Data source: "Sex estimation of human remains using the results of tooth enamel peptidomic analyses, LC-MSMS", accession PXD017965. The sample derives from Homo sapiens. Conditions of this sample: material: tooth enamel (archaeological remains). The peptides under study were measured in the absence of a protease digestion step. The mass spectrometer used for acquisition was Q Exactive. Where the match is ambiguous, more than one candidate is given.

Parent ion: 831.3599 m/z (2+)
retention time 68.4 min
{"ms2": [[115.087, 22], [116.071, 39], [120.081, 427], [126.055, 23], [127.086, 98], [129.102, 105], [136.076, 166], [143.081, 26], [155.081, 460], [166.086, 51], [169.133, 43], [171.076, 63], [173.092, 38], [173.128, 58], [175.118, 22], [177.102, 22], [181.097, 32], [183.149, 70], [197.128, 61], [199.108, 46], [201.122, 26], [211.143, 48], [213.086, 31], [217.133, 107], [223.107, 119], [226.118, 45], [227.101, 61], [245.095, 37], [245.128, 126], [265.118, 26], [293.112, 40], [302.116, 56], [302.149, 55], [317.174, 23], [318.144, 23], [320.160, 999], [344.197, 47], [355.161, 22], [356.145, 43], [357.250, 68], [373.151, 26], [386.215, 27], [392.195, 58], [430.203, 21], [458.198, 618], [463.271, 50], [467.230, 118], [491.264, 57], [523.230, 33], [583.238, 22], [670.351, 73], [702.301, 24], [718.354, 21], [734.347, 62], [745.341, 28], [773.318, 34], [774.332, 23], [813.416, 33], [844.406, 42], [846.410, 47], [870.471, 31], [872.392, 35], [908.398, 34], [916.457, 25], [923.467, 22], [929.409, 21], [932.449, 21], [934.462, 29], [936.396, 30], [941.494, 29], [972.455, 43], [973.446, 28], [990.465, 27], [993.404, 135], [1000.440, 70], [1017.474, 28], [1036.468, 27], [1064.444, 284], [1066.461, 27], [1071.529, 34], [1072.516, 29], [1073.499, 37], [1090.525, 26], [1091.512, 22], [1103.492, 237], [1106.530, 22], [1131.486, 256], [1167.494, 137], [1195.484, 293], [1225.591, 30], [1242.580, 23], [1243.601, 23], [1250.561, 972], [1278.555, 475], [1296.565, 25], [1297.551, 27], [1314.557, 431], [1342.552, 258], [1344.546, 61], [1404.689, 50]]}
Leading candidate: GREDPM(ox)AYGAMFPGF
Estimated probability: 99%
Chemical formula: C74H104N18O22S2
Precursor mass error: +2.3 ppm
Share of listed intensity explained: 52%
Backbone bonds with an ion: 8 of 14
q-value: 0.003
Species: Homo sapiens
Precursor neutral mass: 1660.705 Da
Order not shown by the fragments: G1-D4, P5-A7, Y8-G9
Annotated peaks:
  120.081 Imm-F
  136.076 Imm-Y
  166.086 y1
  223.107 y2
  302.149 y3-H2O
  320.160 y3
  430.203 a4
  458.198 b4
  467.230 y4
  773.318 b7
  872.392 b8-CH4SO
  929.409 b9-CH4SO
  993.404 b9
  1000.440 b10-CH4SO
  1064.444 b10
  1131.486 b11-CH4SO
  1167.494 a11
  1195.484 b11
  1278.555 b12-CH4SO
  1314.557 a12
  1342.552 b12